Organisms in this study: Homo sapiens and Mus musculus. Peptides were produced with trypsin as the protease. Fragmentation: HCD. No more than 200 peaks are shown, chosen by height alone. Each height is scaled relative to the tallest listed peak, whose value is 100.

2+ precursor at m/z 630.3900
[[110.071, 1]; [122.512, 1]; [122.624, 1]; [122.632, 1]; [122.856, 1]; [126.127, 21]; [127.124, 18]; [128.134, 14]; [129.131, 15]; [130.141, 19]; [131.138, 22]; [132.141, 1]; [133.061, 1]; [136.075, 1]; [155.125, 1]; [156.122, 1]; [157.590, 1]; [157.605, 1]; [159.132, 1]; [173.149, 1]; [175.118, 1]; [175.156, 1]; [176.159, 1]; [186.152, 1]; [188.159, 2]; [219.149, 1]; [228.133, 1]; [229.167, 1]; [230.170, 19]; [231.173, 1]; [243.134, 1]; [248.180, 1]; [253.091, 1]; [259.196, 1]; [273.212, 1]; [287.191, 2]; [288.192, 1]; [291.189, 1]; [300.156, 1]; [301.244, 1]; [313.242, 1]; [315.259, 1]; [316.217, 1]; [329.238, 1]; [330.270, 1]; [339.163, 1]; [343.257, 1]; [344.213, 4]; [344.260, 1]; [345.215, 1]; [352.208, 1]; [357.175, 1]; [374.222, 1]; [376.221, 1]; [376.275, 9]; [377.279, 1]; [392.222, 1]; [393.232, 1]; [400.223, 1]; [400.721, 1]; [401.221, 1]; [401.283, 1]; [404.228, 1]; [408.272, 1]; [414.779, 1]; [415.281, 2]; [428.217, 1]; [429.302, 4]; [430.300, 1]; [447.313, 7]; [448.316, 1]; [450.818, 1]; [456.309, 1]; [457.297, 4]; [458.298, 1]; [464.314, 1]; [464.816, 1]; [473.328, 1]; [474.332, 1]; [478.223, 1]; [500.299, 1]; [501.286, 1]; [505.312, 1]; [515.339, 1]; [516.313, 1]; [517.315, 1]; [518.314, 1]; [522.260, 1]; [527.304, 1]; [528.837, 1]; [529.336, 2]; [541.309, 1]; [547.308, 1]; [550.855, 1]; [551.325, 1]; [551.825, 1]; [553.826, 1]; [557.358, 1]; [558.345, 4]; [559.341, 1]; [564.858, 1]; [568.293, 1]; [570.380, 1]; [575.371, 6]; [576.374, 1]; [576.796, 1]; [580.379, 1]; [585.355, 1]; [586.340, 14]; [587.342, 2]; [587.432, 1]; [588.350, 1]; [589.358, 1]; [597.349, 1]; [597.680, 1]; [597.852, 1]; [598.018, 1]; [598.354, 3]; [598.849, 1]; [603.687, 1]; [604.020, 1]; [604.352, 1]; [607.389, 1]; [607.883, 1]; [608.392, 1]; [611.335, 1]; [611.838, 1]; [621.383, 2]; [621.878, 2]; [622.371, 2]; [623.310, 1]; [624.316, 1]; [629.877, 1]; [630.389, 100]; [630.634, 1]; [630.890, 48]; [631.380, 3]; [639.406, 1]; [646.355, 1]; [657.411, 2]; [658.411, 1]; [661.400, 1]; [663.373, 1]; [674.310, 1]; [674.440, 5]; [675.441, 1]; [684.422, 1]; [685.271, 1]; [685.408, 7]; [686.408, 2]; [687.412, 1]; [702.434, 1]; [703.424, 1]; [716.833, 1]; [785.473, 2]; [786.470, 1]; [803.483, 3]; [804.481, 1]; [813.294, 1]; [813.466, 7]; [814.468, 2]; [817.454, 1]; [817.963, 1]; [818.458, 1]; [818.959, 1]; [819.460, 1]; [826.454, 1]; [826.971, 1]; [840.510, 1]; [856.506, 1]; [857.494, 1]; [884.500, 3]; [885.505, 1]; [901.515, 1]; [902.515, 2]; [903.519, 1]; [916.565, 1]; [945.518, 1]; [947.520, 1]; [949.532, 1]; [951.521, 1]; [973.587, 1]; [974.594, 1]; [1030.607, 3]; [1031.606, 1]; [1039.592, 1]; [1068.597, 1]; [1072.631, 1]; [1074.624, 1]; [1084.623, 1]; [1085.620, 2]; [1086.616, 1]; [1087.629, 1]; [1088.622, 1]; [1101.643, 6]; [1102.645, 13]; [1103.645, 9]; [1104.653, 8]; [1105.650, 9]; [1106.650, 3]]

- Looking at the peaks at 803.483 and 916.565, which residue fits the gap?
  The peaks are 113.082 apart, matching leucine or isoleucine (L/I) with residue mass 113.084.

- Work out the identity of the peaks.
  376.275 → y(1)
447.313 → y(2)
575.371 → y(3)
674.440 → y(4)
803.483 → y(5)
916.565 → y(6)
973.587 → y(7)
287.191 → b(1)
344.213 → b(2)
457.297 → b(3)
586.340 → b(4)
685.408 → b(5)
813.466 → b(6)
884.500 → b(7)
557.358 → y(3)-H2O
558.345 → y(3)-NH3
657.411 → y(4)-NH3
785.473 → y(5)-H2O
259.196 → a(1)
316.217 → a(2)
429.302 → a(3)
856.506 → a(7)
621.383 → parent-H2O 2+
621.878 → parent-NH3 2+
630.389 → parent 2+
228.133 → int(VQ)
243.134 → int(LE)
300.156 → int(GLE)
339.163 → int(EVQ-H2O)
357.175 → int(EVQ)
428.217 → int(EVQA)
230.170 → tag ion
126.127 → tag reporter
127.124 → tag reporter
128.134 → tag reporter
129.131 → tag reporter
130.141 → tag reporter
131.138 → tag reporter
132.141 → tag reporter isotope
231.173 → tag ion isotope
288.192 → b(1) isotope
345.215 → b(2) isotope
377.279 → y(1) isotope
448.316 → y(2) isotope
458.298 → b(3) isotope
576.374 → y(3) isotope
587.342 → b(4) isotope
588.350 → b(4) 2nd isotope
630.890 → parent 2+ isotope
658.411 → y(4)-NH3 isotope
675.441 → y(4) isotope
686.408 → b(5) isotope
687.412 → b(5) 2nd isotope
786.470 → y(5)-H2O isotope
804.481 → y(5) isotope
814.468 → b(6) isotope
885.505 → b(7) isotope
974.594 → y(7) isotope

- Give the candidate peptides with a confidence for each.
  [TMT6plex]-GGLEVQAK[TMT6plex]
Certainty: very strong, 99%

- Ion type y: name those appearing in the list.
  y1, y2, y3, y4, y5, y6 and y7.